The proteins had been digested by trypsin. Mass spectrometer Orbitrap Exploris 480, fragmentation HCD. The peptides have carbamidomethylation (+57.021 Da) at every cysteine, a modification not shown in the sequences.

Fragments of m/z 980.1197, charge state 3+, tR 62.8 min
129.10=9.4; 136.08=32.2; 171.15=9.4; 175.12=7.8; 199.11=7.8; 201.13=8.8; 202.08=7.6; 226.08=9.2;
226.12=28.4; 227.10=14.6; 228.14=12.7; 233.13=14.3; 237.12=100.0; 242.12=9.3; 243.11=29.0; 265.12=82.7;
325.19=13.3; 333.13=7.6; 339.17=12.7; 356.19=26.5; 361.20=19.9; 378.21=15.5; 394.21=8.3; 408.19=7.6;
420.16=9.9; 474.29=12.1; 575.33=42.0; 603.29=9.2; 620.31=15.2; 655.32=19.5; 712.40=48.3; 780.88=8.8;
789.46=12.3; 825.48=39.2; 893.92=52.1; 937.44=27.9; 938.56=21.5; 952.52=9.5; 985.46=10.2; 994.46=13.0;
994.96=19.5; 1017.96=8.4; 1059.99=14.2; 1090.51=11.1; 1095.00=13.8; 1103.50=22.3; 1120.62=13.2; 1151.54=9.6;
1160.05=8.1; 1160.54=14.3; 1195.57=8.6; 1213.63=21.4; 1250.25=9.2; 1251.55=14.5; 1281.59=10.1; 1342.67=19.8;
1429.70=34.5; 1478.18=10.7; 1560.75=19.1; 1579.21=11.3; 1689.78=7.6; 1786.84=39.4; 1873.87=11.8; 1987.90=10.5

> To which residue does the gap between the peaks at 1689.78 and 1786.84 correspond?
Between the peaks lies a gap of 97.06, matching proline (P), for which the residue mass is 97.05.

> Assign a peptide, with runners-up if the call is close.
TYINQLSMNSPEMSECDILHTLRW - secure

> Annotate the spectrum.
136.08 immonium Y | 199.11 int(PE-CO) | 201.13 int(LS) | 202.08 int(NS) | 227.10 int(PE) | 228.14 int(IN) | 237.12 a2 | 243.11 int(NQ) | 265.12 b2 | 333.13 int(SMN) | 356.19 int(INQ) | 361.20 y2 | 378.21 b3 | 420.16 int(SMNS) | 474.29 y3 | 575.33 y4 | 603.29 b5-NH3 | 620.31 b5 | 712.40 y5 | 780.88 y12^2+ | 825.48 y6 | 893.92 y14^2+ | 937.44 y15^2+ | 938.56 y7 | 985.46 y16-H2O^2+ | 994.46 y16^2+ | 994.96 y16^2+ 13C | 1059.99 y17^2+ | 1095.00 y18-NH3^2+ | 1103.50 y18^2+ | 1160.05 y19^2+ | 1213.63 y9 | 1342.67 y10 | 1429.70 y11 | 1560.75 y12 | 1689.78 y13 | 1786.84 y14 | 1873.87 y15

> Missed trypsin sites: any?
Total missed: 1 (after R23).

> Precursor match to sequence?
m/z calculated: 980.1226. Resulting error: -2.9 ppm.